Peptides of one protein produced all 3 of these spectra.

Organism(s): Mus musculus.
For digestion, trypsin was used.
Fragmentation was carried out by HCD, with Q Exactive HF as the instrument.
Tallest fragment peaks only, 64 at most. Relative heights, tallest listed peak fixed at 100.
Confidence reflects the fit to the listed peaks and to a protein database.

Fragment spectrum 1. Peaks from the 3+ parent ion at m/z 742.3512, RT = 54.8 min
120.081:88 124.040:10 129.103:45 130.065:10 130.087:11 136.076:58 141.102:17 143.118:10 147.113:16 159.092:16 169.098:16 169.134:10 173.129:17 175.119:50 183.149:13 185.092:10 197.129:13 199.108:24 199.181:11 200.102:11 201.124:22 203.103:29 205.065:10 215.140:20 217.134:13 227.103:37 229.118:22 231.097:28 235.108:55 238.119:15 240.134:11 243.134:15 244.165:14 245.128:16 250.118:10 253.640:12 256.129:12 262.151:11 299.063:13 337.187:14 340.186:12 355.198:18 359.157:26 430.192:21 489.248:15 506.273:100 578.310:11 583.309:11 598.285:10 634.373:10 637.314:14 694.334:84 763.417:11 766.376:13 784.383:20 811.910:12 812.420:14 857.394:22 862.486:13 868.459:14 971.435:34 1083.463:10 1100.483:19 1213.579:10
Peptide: TEQAPASVVELENYGMPFSR (good, 90%)
Interpreted peaks: 120.08 [Imm-F]; 136.08 [Imm-Y]; 141.10 [int. AP-CO]; 169.10 [int. AP]; 175.12 [y1]; 200.10 [int. QA]; 201.12 [int. VE-CO]; 203.10 [a2]; 215.14 [int. EL-CO]; 217.13 [int. PF-CO]; 229.12 [int. VE]; 231.10 [b2]; 235.11 [int. FS]; 238.12 [int. PAS-H2O]; 240.13 [int. APA]; 243.13 [int. EL]; 245.13 [int. PF]; 253.64 [y4^2+]; 256.13 [int. PAS]; 262.15 [y2]; 355.20 [int. PASV]; 359.16 [b3]; 430.19 [b4]; 489.25 [y4-NH3]; 506.27 [y4]; 583.31 [int. PASVVE]; 598.29 [b6]; 637.31 [y5]; 694.33 [y6]; 766.38 [b8-H2O]; 784.38 [b8]; 857.39 [y7]; 971.44 [y8]; 1083.46 [y9-NH3]; 1100.48 [y9]; 1213.58 [y10]

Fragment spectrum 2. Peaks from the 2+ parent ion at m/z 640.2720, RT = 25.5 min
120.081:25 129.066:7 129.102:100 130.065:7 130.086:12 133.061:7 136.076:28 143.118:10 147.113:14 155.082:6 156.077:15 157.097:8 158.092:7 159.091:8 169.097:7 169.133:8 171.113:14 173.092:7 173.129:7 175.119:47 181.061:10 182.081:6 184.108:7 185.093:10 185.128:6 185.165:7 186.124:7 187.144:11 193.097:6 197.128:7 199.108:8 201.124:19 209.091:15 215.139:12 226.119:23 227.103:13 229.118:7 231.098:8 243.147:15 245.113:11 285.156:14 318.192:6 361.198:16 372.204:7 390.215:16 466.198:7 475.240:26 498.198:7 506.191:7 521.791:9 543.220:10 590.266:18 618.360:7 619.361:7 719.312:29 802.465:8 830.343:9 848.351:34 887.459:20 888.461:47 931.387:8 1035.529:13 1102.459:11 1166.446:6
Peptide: LGNM(+15.99)EEDNWR (firm, 99%)
Interpreted peaks: 143.12 [a2]; 158.09 [y1-NH3]; 159.09 [Imm-W]; 171.11 [b2]; 175.12 [y1]; 285.16 [b3]; 361.20 [y2]; 466.20 [y7-CH4SO^2+]; 475.24 [y3]; 498.20 [y7^2+]; 543.22 [b5-H2O]; 590.27 [y4]; 719.31 [y5]; 830.34 [y6-H2O]; 848.35 [y6]; 931.39 [y7-CH4SO]; 1102.46 [y9-CH4SO]; 1166.45 [y9]

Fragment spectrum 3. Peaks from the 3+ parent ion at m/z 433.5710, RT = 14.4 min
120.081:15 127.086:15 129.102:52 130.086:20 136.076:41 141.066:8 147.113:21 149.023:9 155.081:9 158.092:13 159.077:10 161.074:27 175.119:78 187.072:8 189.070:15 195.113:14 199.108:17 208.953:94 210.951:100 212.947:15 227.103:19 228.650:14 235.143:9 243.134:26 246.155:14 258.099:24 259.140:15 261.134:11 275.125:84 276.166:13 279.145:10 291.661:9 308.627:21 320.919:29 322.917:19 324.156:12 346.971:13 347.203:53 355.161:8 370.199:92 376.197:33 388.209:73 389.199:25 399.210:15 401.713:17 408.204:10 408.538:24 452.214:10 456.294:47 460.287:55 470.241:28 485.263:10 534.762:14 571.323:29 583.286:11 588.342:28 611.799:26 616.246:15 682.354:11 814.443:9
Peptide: HHLPPEQLATR (firm, 99%)
Interpreted peaks: 158.09 [y1-NH3]; 175.12 [y1]; 243.13 [b4^2+]; 259.14 [y2-NH3]; 275.13 [b2]; 276.17 [y2]; 291.66 [b5^2+]; 324.16 [int. PPE]; 347.20 [y3]; 355.16 [int. PEQ]; 370.20 [b3-H2O]; 388.21 [b3]; 399.21 [y7-NH3^2+]; 452.21 [int. PPEQ]; 460.29 [y4]; 485.26 [b4]; 571.32 [y5-NH3]; 588.34 [y5]; 814.44 [y7]

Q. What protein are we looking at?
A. Succinate dehydrogenase [ubiquinone] flavoprotein subunit, mitochondrial (Sdha, Q8K2B3).

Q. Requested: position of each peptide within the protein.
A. LGNMEEDNWR (111-120), TEQAPASVVELENYGMPFSR (143-162), HHLPPEQLATR (369-379).

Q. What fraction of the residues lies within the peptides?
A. 6%, that is 41 of 664 residues.